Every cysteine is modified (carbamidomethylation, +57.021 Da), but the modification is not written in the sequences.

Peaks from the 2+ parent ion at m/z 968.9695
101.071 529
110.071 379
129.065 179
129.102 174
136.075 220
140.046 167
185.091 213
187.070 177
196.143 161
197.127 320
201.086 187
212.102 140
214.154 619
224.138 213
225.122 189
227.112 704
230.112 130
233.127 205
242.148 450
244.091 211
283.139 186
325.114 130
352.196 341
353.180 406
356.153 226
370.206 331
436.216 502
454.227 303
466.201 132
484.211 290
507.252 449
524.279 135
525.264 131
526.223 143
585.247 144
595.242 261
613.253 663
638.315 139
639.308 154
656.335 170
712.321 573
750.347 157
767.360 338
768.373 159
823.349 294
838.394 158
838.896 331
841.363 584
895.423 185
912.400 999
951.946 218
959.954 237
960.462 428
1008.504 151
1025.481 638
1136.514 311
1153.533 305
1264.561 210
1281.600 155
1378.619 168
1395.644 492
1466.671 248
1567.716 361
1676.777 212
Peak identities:
101.071 → a1+
110.071 → H immonium
201.086 → internal AE
212.102 → internal QT-H2O
214.154 → a2+
224.138 → b2-H2O+
225.122 → b2-NH3+
227.112 → y2+
230.112 → internal QT
242.148 → b2+
352.196 → b3-H2O+
353.180 → b3-NH3+
356.153 → y3+
370.206 → b3+
454.227 → b4-NH3+
466.201 → y4-H2O+
484.211 → y4+
524.279 → b5-H2O+
525.264 → b5-NH3+
595.242 → y5-H2O+
613.253 → y5+
638.315 → b6-H2O+
639.308 → b6-NH3+
656.335 → b6+
712.321 → y6+
767.360 → b7-NH3+
823.349 → y7-H2O+
841.363 → y7+
895.423 → b8-NH3+
912.400 → y8+
959.954 → prec-H2O++
960.462 → prec-H2O++ isotope
1008.504 → b9-NH3+
1025.481 → y9+
1136.514 → y10-NH3+
1153.533 → y10+
1264.561 → y11-NH3+
1281.600 → y11+
1378.619 → y12-NH3+
1395.644 → y12+
1466.671 → y13+
1567.716 → y14+
Likeliest peptide: QLQTANQQLAEVEQEHA
How sure: confident
Modified residues: none | Theoretical neutral mass: 1935.9286 Da | Explained intensity: 74% | Bonds covered: 14 of 16 | Observed mass: 1935.924 Da | Peptide ends: one end was not made by the enzyme | Order not fixed by the main ion series: Q1-L2, H16-A17

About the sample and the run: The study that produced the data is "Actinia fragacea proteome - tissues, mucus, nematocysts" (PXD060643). The sample analysed here came from Actinia fragacea. Proteome survey of the sea anemone Actinia fragacea, comparing the venomous nematocyst extract with four tissues (acrorhagi, tentacles, mesenteric filaments, column) and mucus secretion. Nematocysts were isolated from pooled tentacles of specimen batches, and tissues and mucus were dissected from three specimens, to catalogue toxins, antimicrobial peptides and other bioactive proteins. Recorded for this sample: extract: SDT buffer protein extract, trypsin digest. Proteolytic enzyme: trypsin. Data were collected on Q Exactive HF.